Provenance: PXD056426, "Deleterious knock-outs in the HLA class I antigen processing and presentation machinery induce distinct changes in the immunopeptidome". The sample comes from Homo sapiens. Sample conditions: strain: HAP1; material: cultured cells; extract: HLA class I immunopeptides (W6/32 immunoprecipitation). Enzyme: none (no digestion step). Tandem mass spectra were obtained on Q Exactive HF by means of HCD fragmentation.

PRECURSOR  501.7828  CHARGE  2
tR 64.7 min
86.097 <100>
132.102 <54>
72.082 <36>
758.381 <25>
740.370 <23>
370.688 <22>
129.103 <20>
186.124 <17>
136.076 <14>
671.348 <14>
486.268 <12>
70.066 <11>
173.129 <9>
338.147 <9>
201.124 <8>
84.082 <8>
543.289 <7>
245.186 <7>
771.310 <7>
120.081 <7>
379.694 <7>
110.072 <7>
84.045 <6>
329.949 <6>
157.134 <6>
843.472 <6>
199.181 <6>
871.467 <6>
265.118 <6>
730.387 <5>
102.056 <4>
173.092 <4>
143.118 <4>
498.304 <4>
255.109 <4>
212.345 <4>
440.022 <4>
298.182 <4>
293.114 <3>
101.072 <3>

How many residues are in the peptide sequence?
9 residues long.

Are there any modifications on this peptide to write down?
No modification to report.

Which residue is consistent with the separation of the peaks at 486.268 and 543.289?
The step is 57.021; glycine (G) has residue mass 57.021 and matches it.

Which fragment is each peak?
y1	132.102
y2	245.186
b4	486.268
b5	543.289
b6	671.348
b7	758.381
b7++	379.694
b8	871.467
b7-H2O	740.370
b7-H2O++	370.688
a7	730.387
a8	843.472
internal TV-CO	173.129
internal TV	201.124
imm V	72.082
imm E-H2O	84.045
imm L/I	86.097
imm Q	101.072
imm E	102.056

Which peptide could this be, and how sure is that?
#1 RETVGQSLL	fairly confident